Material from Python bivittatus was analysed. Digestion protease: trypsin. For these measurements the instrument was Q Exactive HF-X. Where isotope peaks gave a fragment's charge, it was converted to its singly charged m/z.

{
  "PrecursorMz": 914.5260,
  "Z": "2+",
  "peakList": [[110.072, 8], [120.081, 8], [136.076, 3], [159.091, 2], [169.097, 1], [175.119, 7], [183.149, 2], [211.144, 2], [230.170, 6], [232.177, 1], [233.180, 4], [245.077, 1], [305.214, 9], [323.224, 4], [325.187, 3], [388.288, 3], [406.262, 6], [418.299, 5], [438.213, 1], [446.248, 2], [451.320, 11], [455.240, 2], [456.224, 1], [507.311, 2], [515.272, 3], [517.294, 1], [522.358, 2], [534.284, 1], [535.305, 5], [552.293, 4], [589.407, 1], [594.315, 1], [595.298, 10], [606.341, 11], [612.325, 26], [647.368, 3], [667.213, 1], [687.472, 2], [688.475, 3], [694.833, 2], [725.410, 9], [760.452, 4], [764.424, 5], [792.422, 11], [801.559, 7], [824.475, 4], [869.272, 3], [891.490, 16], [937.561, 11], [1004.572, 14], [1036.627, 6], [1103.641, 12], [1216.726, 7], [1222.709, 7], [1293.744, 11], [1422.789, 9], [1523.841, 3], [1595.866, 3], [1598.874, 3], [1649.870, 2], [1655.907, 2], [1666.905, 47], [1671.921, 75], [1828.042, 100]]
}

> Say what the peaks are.
175.119 = y1 +R | 515.272 = y4 +PWG | 612.325 = y5 +P | 725.410 = y6 +L | 824.475 = y7 +V | 937.561 = y8 +L | 1036.627 = y9 +V | 1222.709 = y10 +W | 1293.744 = y11 +A | 1422.789 = y12 +E | 406.262 = b1 +(+304.21)-T | 535.305 = b2 +E | 606.341 = b3 +A | 792.422 = b4 +W | 891.490 = b5 +V | 1004.572 = b6 +L | 1103.641 = b7 +V | 1216.726 = b8 +L | 595.298 = y5-NH3 | 517.294 = b2-H2O | 507.311 = a2 | 764.424 = a4 | 1828.042 = precursor | 438.213 = int. PPWG | 159.091 = immonium W | 305.214 = intact tag

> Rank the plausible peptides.
(+304.21)-TEAWVLVLPPWGR, 99%